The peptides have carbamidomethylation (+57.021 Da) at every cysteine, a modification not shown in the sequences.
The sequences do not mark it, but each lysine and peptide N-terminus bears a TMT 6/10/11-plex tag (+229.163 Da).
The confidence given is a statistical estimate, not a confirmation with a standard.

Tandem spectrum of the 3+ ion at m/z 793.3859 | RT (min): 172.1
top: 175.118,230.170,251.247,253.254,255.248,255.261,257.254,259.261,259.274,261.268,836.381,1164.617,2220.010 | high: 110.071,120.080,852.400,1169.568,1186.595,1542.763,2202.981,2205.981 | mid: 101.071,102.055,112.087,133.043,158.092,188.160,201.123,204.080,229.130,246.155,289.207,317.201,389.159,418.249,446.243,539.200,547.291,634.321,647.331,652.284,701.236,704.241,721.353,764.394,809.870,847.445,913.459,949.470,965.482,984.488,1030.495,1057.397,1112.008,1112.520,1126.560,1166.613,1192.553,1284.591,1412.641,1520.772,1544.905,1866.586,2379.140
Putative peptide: SETSSDLQDGFLSIIQCAR, carrying a sodium ion in place of a proton (+21.982 Da) at an undetermined site
Probability: 90%
Protein: Annexin (MGAL_10B044679, A0A8B6DAC4)
Location: 213-231
Protein's organism: Mytilus galloprovincialis
Precursor neutral mass: 2377.136 Da
Assigned peaks: 101.071 = imm(Q), 102.055 = imm(E), 112.087 = imm(R-NH3), 120.080 = imm(F), 133.043 = imm(C(cam)), 158.092 = y1-NH3, 175.118 = y1, 229.130 = y2-NH3, 230.170 = tag ion, 246.155 = y2, 289.207 = a1, 317.201 = b1, 389.159 = y3-NH3, 418.249 = a2, 446.243 = b2, 547.291 = b3, 634.321 = b4, 647.331 = y5, 721.353 = b5, 836.381 = b6, 847.445 = y7, 949.470 = b7, 1164.617 = y10, 1284.591 = y11-NH3, 1542.763 = y13

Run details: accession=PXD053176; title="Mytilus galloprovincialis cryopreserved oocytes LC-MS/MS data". Biological source: Mytilus galloprovincialis. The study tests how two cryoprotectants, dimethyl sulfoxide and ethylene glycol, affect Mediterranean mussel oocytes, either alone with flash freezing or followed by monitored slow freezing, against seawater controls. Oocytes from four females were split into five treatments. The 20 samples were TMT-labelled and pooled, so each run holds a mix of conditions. Experimental condition: material: oocytes; multiplexed conditions: seawater control, DMSO 1.5 M, ethylene glycol 1.5 M, each cryoprotectant with flash freezing or monitored slow freezing; fraction: 5. The digestion used trypsin. The experiment used LTQ Orbitrap Elite as its mass spectrometer.